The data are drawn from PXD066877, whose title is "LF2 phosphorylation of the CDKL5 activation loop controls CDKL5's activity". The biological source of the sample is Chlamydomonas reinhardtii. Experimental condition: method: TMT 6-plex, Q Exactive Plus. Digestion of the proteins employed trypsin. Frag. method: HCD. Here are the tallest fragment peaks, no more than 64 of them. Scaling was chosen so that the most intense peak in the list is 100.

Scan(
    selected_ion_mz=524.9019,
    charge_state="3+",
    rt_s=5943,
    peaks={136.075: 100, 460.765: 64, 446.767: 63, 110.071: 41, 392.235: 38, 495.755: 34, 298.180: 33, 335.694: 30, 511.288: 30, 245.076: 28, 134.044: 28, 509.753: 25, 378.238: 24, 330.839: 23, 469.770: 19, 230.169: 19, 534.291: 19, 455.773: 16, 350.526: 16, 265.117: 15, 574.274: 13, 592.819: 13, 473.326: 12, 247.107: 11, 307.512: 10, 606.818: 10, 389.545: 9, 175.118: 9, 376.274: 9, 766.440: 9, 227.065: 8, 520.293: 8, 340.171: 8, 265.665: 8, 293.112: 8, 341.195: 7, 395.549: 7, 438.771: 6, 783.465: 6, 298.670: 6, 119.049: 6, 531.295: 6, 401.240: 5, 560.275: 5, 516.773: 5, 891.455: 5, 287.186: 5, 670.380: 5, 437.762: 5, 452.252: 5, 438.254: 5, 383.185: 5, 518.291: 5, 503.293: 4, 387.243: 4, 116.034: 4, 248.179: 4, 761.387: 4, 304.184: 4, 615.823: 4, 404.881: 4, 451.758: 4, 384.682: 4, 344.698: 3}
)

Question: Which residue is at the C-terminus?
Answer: Aspartate, D.

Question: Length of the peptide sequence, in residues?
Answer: The peptide is 11 residues long.

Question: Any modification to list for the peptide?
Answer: The answer is yes: a TMT 6/10/11-plex tag on the N-terminus and phosphorylation on S5.

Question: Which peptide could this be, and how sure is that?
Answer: [TMT6plex]-SGRAS[Phospho]LHEYED
Conf.: 0.90
Alternative assignments: [TMT6plex]-S[Phospho]GRASLHEYED (confidence 0.05)
Same sequence; the site is what is uncertain.

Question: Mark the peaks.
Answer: 110.071 is immonium H | 116.034 is y1-H2O | 134.044 is y1 | 136.075 is immonium Y | 230.169 is tag ion | 245.076 is y2-H2O | 265.117 is internal EY-CO | 265.665 is b3²⁺ | 293.112 is internal EY | 335.694 is b5-H3PO4²⁺ | 384.682 is b5²⁺ | 392.235 is b6-H3PO4²⁺ | 460.765 is b7-H3PO4²⁺ | 509.753 is b7²⁺ | 574.274 is b8²⁺ | 606.818 is b9-H3PO4²⁺ | 670.380 is b5-H3PO4 | 783.465 is b6-H3PO4

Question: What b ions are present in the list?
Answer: b3, b5, b7 and b8.

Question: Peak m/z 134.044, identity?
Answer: m/z 134.044 = y1; the last residue (D), charge 1+.

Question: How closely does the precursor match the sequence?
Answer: Error +1.2 ppm vs. calculated m/z 524.9013.

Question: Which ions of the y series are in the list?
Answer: y1.